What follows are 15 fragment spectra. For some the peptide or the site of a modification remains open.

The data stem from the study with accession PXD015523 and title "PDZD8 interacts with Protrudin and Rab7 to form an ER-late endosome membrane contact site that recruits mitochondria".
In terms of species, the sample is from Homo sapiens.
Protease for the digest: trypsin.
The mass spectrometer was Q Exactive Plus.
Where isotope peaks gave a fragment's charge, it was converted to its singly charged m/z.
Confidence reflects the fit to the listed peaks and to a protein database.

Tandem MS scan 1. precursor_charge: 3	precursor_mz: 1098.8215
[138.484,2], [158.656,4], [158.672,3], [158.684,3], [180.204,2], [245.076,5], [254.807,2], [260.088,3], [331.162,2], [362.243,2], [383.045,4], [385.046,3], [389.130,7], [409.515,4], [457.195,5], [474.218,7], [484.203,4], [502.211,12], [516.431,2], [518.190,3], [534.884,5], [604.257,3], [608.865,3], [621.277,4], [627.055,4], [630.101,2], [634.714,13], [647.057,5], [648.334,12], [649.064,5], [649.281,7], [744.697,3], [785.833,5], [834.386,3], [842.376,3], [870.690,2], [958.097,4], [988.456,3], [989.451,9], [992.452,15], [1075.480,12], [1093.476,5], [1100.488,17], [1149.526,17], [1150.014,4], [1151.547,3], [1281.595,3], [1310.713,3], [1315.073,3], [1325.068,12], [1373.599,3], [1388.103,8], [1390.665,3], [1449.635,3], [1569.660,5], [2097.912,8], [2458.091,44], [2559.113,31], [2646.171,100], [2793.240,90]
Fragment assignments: 362.24 is y3, 648.33 is y6, 834.39 is y8, 992.45 is y10, 1569.66 is y16, 2097.91 is y21, 1149.53 is y23^2, 2458.09 is y24, 2559.11 is y25, 2646.17 is y26, 2793.24 is y27, 260.09 is b3, 389.13 is b4, 502.21 is b5, 649.28 is b6, 1315.07 is y26-NH3^2, 1388.10 is y27-H2O^2, 484.20 is b5-H2O, 474.22 is a5, 245.08 is internal DE, 331.16 is internal DSK
Top candidate: GSDELFSTC(+57.02)VTNGPFIMSSNSASAAN(+0.98)GNDSKK, 85%; or anything else, 15%

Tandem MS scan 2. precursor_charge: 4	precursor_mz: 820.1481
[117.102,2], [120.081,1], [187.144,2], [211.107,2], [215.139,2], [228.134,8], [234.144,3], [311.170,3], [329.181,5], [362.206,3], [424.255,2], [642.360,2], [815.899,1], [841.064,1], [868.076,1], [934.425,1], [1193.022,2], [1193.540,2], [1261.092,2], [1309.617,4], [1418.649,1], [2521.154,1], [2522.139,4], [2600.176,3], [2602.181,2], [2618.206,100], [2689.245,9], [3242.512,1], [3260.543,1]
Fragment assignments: 234.14 is y2, 934.43 is y8, 2521.15 is y22, 1261.09 is y22^2, 841.06 is y22^3, 2618.21 is y23, 1309.62 is y23^2, 2689.25 is y24, 1418.65 is y25^2, 228.13 is b2, 329.18 is b3, 2600.18 is y23-H2O, 211.11 is b2-NH3, 311.17 is b3-H2O, 424.26 is b4-H2O, 642.36 is b6-H2O, 815.90 is p-NH3^4, 187.14 is internal TI-CO, 215.14 is internal TI, 362.21 is internal TIF, 120.08 is imm. F
Top candidate: VQTIFAPPNTSDMEAVWKEAKPDELMDSK, 90%

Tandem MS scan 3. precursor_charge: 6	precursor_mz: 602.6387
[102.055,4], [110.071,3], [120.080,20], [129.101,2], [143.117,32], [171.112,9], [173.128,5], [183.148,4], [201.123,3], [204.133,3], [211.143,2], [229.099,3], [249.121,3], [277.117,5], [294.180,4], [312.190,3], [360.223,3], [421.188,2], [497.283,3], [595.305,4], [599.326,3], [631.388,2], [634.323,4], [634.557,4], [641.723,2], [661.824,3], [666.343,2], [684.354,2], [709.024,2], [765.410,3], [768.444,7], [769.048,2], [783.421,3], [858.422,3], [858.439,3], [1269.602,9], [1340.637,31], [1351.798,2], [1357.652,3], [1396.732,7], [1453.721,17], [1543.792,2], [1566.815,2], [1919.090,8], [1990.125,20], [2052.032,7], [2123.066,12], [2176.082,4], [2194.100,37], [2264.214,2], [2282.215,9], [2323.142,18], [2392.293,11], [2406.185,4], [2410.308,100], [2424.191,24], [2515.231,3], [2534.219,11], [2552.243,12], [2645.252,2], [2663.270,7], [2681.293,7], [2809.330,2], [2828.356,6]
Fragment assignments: 204.13 is y2, 360.22 is y4, 497.28 is y5, 1269.60 is y13, 1340.64 is y14, 1453.72 is y15, 1566.82 is y16, 2052.03 is y20, 2123.07 is y21, 2194.10 is y22, 2323.14 is y23, 2424.19 is y24, 2552.24 is y25, 2681.29 is y26, 2828.36 is y27, 171.11 is b2, 684.35 is b7, 783.42 is b8, 129.10 is y1-H2O, 661.82 is y14-H2O^2, 2176.08 is y22-H2O, 2406.19 is y24-H2O, 2534.22 is y25-H2O, 2663.27 is y26-H2O, 666.34 is b7-H2O, 765.41 is b8-H2O, 143.12 is a2, 173.13 is internal IS-CO, 183.15 is internal PL-CO, 201.12 is internal IS, 211.14 is internal PL, 249.12 is internal FE-CO, 277.12 is internal FE, 294.18 is internal PLT-H2O, 312.19 is internal PLT, 102.06 is imm. E, 110.07 is imm. H, 120.08 is imm. F
Top candidate: GISDPLTVFEQTEAAAREEILAN(-17.03)GGSLSHHHGVGK, 70%; or anything else, 30%

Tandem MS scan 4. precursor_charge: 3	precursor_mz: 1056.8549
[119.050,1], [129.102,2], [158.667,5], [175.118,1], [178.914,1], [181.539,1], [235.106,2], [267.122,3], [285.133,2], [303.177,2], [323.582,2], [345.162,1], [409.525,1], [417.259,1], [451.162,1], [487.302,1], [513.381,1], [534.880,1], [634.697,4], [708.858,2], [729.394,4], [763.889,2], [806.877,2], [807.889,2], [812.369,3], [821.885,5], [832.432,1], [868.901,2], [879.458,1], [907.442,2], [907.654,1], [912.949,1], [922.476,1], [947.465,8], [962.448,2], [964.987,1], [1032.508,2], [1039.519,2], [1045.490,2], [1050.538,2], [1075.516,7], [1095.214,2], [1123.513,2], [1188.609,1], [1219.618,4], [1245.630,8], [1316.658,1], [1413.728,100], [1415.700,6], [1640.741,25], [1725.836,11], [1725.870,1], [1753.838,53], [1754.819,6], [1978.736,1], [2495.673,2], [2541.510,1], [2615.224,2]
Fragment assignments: no assignments
Top candidate: not identified

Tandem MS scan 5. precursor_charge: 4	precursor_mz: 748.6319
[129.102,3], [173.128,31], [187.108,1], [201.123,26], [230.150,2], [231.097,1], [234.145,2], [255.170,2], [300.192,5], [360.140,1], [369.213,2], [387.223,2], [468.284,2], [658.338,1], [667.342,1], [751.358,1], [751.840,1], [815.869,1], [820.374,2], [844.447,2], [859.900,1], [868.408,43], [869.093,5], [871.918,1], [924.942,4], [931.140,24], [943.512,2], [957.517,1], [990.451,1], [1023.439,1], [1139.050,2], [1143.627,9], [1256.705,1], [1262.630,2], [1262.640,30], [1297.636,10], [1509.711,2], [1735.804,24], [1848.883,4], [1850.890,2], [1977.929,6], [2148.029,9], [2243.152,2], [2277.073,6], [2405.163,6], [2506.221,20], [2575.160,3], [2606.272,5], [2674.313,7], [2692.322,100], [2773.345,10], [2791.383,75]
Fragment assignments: no assignments
Top candidate: none found

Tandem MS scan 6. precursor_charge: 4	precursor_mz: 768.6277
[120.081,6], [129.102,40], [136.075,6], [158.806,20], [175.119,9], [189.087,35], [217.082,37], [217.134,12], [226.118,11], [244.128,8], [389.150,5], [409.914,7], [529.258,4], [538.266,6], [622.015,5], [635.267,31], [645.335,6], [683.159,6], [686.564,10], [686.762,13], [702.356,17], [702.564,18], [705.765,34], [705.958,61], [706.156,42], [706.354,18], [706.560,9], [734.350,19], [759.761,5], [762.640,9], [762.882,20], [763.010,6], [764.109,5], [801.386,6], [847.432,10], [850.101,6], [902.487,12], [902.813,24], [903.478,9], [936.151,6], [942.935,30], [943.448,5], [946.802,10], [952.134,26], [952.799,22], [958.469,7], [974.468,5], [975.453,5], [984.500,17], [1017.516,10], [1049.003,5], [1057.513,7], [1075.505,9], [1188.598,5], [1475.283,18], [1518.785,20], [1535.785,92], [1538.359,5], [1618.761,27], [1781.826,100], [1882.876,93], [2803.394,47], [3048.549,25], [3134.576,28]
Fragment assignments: 635.27 is y5, 734.35 is y6, 847.43 is y7, 1618.76 is y13, 1781.83 is y14, 1882.88 is y15, 1049.00 is y17^2, 952.13 is y24^3, 217.08 is b2, 974.47 is b9, 1075.51 is b10, 538.27 is b10^2, 1188.60 is b11, 645.34 is b12^2, 975.45 is b25^3, 129.10 is y1-H2O, 958.47 is y8-NH3, 801.39 is y13-NH3^2, 1057.51 is b10-H2O, 529.26 is b10-H2O^2, 189.09 is a2, 764.11 is p-NH3^4, 136.08 is imm. Y
Top candidate: SEASQLKTETITYEEKEQQLVNDC(+57.02)VK at M+1, 90%

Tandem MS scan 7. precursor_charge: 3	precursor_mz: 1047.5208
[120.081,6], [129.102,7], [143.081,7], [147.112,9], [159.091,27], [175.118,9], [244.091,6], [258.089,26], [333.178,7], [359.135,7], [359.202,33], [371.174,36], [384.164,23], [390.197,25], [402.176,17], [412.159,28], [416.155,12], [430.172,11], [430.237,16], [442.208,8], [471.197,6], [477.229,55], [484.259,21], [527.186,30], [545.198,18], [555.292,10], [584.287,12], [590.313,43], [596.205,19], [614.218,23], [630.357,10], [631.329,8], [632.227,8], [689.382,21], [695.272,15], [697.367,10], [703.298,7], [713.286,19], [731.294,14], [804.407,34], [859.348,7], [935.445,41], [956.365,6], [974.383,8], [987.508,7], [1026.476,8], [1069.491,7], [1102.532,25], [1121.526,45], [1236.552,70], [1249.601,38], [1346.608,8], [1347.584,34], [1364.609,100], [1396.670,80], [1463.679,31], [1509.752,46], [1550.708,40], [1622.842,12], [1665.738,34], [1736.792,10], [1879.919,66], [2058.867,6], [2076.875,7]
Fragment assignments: 147.11 is y1, 333.18 is y3, 390.20 is y4, 477.23 is y5, 590.31 is y6, 689.38 is y7, 804.41 is y8, 935.45 is y9, 1121.53 is y10, 1236.55 is y11, 1364.61 is y12, 1463.68 is y13, 1550.71 is y14, 1665.74 is y15, 129.10 is y1-H2O, 1346.61 is y12-H2O, 1347.58 is y12-NH3, 2076.88 is y19-H2O, 244.09 is internal QD, 359.14 is internal GWD, 416.16 is internal GGWD, 430.17 is internal QDW, 159.09 is imm. W
Top candidate: VQLGHILEREGGWDSVQDWMDVLSGGEK, 90%

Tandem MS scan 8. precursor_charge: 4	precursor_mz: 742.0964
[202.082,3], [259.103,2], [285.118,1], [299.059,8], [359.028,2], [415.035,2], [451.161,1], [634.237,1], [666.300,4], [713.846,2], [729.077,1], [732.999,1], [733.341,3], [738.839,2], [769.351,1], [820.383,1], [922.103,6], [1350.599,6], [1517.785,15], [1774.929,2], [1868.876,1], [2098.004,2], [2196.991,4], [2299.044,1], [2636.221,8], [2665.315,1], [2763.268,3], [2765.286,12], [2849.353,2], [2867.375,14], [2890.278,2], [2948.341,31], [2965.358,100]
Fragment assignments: 666.30 is y5, 1517.79 is y12, 1868.88 is y15, 2196.99 is y19, 733.00 is y19^3, 2636.22 is y23, 922.10 is y25^3, 202.08 is b2, 259.10 is b3, 769.35 is b8, 1350.60 is b15-H3PO4, 2965.36 is p
Top candidate: SNGASSHKPGSSPSS(+79.97)PREKDLLSMLC(+57.02)R, 70%; or SNGASSHKPGSS(+79.97)PSSPREKDLLSMLC(+57.02)R, 10%; or SNGASSHKPGSSPS(+79.97)SPREKDLLSMLC(+57.02)R, 5%; or anything else, 15%

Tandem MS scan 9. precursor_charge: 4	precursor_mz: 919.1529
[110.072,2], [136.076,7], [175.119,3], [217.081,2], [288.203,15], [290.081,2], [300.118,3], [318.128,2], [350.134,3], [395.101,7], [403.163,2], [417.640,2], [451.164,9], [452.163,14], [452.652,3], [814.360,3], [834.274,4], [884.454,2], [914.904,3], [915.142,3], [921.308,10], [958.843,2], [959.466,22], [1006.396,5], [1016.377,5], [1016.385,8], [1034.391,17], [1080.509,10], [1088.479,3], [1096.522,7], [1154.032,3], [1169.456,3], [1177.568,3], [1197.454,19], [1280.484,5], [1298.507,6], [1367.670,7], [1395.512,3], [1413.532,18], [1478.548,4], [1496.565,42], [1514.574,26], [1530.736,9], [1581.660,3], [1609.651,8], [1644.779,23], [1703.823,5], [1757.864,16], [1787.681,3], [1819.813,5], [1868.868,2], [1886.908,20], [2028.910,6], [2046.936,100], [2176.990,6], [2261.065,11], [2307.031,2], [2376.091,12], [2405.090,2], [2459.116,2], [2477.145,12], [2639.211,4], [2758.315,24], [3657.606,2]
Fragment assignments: 175.12 is y1, 288.20 is y2, 959.47 is y8, 1096.52 is y9, 1367.67 is y12, 1530.74 is y13, 1644.78 is y14, 1757.86 is y15, 1886.91 is y16, 2046.94 is y17, 1080.51 is y18^2, 2261.07 is y19, 2376.09 is y20, 2477.15 is y21, 834.27 is b6, 417.64 is b6^2, 921.31 is b7, 1034.39 is b8, 1197.45 is b9, 1298.51 is b10, 1413.53 is b11, 1514.57 is b12, 1787.68 is b14, 2028.91 is y17-H2O, 2459.12 is y21-H2O, 1016.39 is b8-H2O, 1280.48 is b10-H2O, 1395.51 is b11-H2O, 1496.57 is b12-H2O, 1609.65 is b13-H2O, 1006.40 is a8, 1169.46 is a9, 914.90 is p-NH3^4, 217.08 is internal TD, 290.08 is internal C(+57.02)E, 300.12 is internal TDT-H2O, 318.13 is internal TDT, 403.16 is internal IC(+57.02)E, 110.07 is imm. H, 136.08 is imm. Y
Top candidate: C(+39.99)HC(+57.02)HQQSLYTDTIC(+57.02)EINYSAIHPGLC(+57.02)EDLR, 70%; or anything else, 30%

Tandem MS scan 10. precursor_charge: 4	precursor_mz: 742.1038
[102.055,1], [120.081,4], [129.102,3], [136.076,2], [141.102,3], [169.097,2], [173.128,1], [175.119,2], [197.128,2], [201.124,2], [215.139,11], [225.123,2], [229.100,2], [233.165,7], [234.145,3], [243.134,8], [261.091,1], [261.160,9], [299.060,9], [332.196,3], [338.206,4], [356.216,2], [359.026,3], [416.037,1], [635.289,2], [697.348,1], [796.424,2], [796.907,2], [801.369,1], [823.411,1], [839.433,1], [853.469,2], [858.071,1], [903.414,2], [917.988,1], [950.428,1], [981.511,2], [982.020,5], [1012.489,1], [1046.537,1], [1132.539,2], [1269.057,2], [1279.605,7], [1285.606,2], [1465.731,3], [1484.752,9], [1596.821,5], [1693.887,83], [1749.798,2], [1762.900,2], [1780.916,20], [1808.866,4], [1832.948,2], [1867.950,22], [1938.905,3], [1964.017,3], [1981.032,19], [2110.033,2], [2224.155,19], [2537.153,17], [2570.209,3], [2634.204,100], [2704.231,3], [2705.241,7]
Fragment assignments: 234.15 is y2, 2537.15 is y22, 2634.20 is y23, 2705.24 is y24, 261.16 is b2, 332.20 is b3, 129.10 is y1-H2O, 2570.21 is y23-CH4SO, 233.17 is a2, 102.06 is imm. E, 120.08 is imm. F
Top candidate: IFAPPNTSDMEAVWKEAKPDELM(+15.99)DSK, 55%; or anything else, 45%

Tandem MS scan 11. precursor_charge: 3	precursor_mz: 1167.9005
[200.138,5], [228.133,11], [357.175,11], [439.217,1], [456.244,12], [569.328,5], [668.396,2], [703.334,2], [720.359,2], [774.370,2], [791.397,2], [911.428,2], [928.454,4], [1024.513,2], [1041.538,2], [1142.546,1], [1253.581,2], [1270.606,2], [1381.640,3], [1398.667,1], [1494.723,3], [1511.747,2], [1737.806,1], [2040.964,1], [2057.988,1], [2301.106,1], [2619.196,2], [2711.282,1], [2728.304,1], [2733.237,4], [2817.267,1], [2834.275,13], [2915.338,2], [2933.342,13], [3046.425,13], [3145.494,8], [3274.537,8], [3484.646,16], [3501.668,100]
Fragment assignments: no assignments
Top candidate: no confident match

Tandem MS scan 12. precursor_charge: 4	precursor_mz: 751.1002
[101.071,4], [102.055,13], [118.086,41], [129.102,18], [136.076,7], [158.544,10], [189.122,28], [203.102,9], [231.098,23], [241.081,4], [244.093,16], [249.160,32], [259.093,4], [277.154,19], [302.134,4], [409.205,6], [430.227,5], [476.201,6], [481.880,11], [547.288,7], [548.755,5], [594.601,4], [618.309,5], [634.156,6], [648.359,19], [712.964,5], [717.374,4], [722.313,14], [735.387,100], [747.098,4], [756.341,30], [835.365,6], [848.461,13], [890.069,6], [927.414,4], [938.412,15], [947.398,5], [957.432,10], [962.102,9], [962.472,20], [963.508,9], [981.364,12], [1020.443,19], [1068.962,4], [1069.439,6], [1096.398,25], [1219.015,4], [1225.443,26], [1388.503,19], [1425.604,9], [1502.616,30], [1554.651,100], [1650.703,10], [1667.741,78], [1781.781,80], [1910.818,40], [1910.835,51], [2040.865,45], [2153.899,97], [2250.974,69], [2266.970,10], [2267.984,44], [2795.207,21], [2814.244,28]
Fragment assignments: 118.09 is y1, 189.12 is y2, 648.36 is y6, 735.39 is y7, 848.46 is y8, 231.10 is b2, 476.20 is b12^3, 1554.65 is b13, 1667.74 is b14, 1781.78 is b15, 594.60 is b15^3, 1910.84 is b16, 1020.44 is b17^2, 2153.90 is b18, 2266.97 is b19, 756.34 is b19^3, 938.41 is b24^3, 962.10 is b25^3, 717.37 is y7-H2O, 962.47 is b8-H2O, 1650.70 is b14-NH3, 947.40 is b16-NH3^2, 1068.96 is b18-NH3^2, 1219.02 is b21-H2O^2, 2795.21 is b24-H2O, 203.10 is a2, 241.08 is internal EE-H2O, 244.09 is internal EN, 259.09 is internal EE, 302.13 is internal TEA, 430.23 is internal KTEA, 101.07 is imm. Q, 102.06 is imm. E
Top candidate: TEENKIQHN(+0.98)GNC(+57.02)QLNEENLSTKTEAV, 45%; or TEENKIQHNGNC(+57.02)Q(+0.98)LNEENLSTKTEAV, 15%; or TEEN(+0.98)KIQHNGNC(+57.02)QLNEENLSTKTEAV, 10%; or TEENKIQHNGN(+0.98)C(+57.02)QLNEENLSTKTEAV, 10%; or anything else, 20%

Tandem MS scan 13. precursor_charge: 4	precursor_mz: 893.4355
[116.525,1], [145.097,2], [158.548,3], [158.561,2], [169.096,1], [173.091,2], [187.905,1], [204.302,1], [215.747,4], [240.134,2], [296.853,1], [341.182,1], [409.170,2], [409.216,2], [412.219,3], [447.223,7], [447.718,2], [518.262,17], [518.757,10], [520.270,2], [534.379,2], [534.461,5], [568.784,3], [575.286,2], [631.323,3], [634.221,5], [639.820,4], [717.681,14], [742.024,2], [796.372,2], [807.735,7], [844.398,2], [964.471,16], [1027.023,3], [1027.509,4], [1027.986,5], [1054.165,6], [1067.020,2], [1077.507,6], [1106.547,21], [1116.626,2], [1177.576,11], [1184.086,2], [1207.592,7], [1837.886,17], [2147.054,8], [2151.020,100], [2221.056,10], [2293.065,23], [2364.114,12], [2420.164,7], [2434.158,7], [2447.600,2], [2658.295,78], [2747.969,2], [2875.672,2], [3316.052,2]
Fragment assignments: 1837.89 is y16, 1027.51 is y18^2, 2151.02 is y19, 717.68 is y19^3, 2293.07 is y21, 2364.11 is y22, 1077.51 is y32^3, 173.09 is b2, 341.18 is b4, 412.22 is b5, 1207.59 is b14, 1027.02 is y19-H3PO4^2, 1067.02 is y19-H2O^2, 2658.30 is y26-H2O, 145.10 is a2, 169.10 is internal AP, 240.13 is internal APA
Top candidate: TAPAAPAEDAVAAAAAAPSEPSEPSRPS(+79.97)PQPKPRTP, 20%; or TAPAAPAEDAVAAAAAAPSEPSEPSRPSPQPKPRT(+79.97)P, 15%; or TAPAAPAEDAVAAAAAAPSEPS(+79.97)EPSRPSPQPKPRTP, 10%; or TAPAAPAEDAVAAAAAAPSEPSEPS(+79.97)RPSPQPKPRTP, 5%; or anything else, 50%

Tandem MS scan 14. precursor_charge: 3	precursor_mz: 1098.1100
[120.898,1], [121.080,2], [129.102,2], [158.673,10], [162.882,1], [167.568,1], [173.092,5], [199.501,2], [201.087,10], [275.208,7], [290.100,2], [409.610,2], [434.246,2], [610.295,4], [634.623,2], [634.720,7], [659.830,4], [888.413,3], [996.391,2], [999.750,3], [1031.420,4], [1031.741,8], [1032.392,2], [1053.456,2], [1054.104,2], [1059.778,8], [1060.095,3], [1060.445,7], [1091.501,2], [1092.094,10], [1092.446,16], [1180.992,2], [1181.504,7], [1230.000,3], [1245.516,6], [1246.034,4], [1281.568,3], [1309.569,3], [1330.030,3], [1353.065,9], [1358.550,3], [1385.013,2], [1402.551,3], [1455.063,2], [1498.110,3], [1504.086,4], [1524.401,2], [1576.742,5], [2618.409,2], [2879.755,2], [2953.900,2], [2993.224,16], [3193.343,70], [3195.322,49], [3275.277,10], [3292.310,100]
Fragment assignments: 275.21 is y2, 1091.50 is y10, 610.30 is y11^2, 659.83 is y12^2, 1576.74 is y14, 888.41 is y16^2, 1230.00 is y21^2, 1330.03 is y23^2, 1358.55 is y24^2, 201.09 is b2, 129.10 is y1-H2O, 1245.52 is y22-H3PO4^2, 1309.57 is y24-H3PO4^2, 1353.07 is y25-H3PO4^2, 1032.39 is b11-H3PO4, 1180.99 is b23-H3PO4^2, 173.09 is a2, 1092.09 is p-H2O^3, 1092.45 is p-NH3^3, 3292.31 is p
Top candidate: AESSDSGAES(+79.97)EEEEAQEEVKGAEQSDNDKK, 85%; or anything else, 15%

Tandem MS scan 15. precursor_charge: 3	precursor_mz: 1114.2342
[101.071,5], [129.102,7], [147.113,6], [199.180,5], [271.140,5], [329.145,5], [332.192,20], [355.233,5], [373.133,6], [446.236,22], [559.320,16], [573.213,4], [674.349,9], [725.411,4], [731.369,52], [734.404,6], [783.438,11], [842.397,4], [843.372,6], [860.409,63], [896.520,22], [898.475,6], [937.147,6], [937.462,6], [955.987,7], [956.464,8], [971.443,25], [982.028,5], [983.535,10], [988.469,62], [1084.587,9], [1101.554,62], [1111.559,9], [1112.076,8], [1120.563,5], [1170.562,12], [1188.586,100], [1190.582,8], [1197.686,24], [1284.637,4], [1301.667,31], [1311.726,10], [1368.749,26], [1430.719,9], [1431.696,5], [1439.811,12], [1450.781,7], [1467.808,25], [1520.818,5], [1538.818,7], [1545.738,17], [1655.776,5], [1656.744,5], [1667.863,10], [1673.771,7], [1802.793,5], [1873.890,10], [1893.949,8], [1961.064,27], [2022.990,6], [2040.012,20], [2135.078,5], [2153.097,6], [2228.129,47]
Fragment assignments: 147.11 is y1, 332.19 is y3, 446.24 is y4, 559.32 is y5, 674.35 is y6, 731.37 is y7, 860.41 is y8, 988.47 is y9, 1101.55 is y10, 1188.59 is y11, 1301.67 is y12, 1430.72 is y13, 1545.74 is y14, 1873.89 is y17, 355.23 is b3, 783.44 is b7, 896.52 is b8, 1084.59 is b10, 1197.69 is b11, 1311.73 is b12, 1368.75 is b13, 1467.81 is b14, 734.40 is b14^2, 898.48 is b17^2, 955.99 is b18^2, 2040.01 is b19, 2153.10 is b20, 1120.56 is b21^2, 129.10 is y1-H2O, 842.40 is y8-H2O, 843.37 is y8-NH3, 971.44 is y9-NH3, 1170.56 is y11-H2O, 1284.64 is y12-NH3, 1655.78 is y15-H2O, 1450.78 is b14-NH3, 725.41 is b14-H2O^2, 1893.95 is b18-NH3, 2022.99 is b19-NH3, 2135.08 is b20-H2O, 1111.56 is b21-H2O^2, 1112.08 is b21-NH3^2, 199.18 is a2, 1439.81 is a14, 271.14 is internal NGV, 329.15 is internal AEQ, 373.13 is internal EQD, 101.07 is imm. Q
Top candidate: LLQKN(+0.98)GQLSTINGVAEQDELSLQEGDLNGQK, 85%; or LLQKNGQ(+0.98)LSTINGVAEQDELSLQEGDLNGQK, 10%